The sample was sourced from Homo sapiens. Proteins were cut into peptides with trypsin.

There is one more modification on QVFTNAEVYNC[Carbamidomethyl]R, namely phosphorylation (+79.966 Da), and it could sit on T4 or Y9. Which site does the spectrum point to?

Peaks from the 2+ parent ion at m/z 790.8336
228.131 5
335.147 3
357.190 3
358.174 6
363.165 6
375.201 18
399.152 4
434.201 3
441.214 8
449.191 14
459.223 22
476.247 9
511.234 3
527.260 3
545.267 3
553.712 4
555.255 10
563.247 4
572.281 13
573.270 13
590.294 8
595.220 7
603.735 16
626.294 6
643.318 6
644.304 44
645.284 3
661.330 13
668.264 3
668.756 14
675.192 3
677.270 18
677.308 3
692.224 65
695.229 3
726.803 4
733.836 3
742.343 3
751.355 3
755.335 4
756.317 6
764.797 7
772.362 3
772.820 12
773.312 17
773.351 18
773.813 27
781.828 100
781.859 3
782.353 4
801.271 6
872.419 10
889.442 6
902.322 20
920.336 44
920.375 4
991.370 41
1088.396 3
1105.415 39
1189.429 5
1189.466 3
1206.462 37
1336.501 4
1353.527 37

The modification is placed on Y9, which gives QVFTNAEVY[Phospho]NC[Carbamidomethyl]R. Fits Y9, not T4: y4 at 692.224, y6 at 920.336 and y7 at 991.370.

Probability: 99%
Fragment ions:
* 781.83 = parent-H2O 2+
* 692.22 = y4
* 920.34 = y6
* 644.30 = b6-NH3
* 991.37 = y7
* 1105.42 = y8
* 1353.53 = y10
* 1206.46 = y9
* 459.22 = b4-NH3
* 902.32 = y6-H2O
* 677.27 = y10 2+
* 773.35 = b7-NH3
* 375.20 = b3
* 603.74 = y9 2+
* 668.76 = y10-NH3 2+
* 449.19 = y3
* 573.27 = b5-NH3
* 661.33 = b6
* 572.28 = b5-H2O
* 872.42 = b8-NH3
* 476.25 = b4
* 590.29 = b5
* 595.22 = y9-NH3 2+
* 643.32 = b6-H2O
* 889.44 = b8
* 363.17 = int(FTN)
* 358.17 = b3-NH3
* 228.13 = b2
* 1189.43 = y9-NH3
* 726.80 = y11 2+
* 1336.50 = y10-NH3
* 335.15 = y2
* 675.19 = y4-NH3
* 357.19 = b3-H2O
* 668.26 = y10-H2O 2+
* 772.36 = b7-H2O
* 1088.40 = y8-NH3
* 434.20 = int(FTNA)